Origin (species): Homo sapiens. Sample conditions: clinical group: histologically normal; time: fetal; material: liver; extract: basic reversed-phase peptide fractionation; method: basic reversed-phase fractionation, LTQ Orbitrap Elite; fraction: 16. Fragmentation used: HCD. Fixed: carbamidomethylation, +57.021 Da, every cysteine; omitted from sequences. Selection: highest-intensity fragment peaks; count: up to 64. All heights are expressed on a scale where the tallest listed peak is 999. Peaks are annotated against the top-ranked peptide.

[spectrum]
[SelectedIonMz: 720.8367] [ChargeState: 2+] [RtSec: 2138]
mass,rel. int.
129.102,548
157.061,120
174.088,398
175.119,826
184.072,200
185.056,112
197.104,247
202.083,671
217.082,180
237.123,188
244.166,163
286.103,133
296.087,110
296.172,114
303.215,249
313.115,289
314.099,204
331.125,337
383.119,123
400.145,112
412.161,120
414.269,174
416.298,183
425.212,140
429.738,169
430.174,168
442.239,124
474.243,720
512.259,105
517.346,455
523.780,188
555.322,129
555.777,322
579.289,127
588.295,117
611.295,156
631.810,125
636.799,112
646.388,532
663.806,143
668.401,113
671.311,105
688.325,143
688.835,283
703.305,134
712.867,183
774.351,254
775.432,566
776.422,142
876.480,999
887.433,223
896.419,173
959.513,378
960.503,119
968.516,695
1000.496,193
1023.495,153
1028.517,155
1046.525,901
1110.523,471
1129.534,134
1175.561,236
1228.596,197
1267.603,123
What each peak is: 175.119 = y1+ | 303.215 = y2+ | 416.298 = y3+ | 517.346 = y4+ | 646.388 = y5+ | 775.432 = y6+ | 876.480 = y7+ | 512.259 = y8++ | 555.777 = y9++ | 202.083 = b2+ | 331.125 = b3+ | 429.738 = y7-H2O++ | 959.513 = y8-CH4SO+ | 523.780 = y9-CH4SO++ | 611.295 = y10-H2O++ | 184.072 = b2-H2O+ | 185.056 = b2-NH3+ | 313.115 = b3-H2O+ | 314.099 = b3-NH3+ | 400.145 = b4-H2O+ | 174.088 = a2+ | 688.835 = prec-CH4SO++ | 217.082 = int(SE)
Suggested sequence: NSESM[Oxidation]TEETLKR
Certainty: 0.99
Close rivals: none close
Chemical formula: C56H97N17O25S; Mass error: +1.8 ppm; Protein: Carbamoyl-phosphate synthase [ammonia], mitochondrial (CPS1, P31327); Protein positions: 895-906; Measured neutral mass: 1439.659 Da; Order not shown by the fragments: N1-S2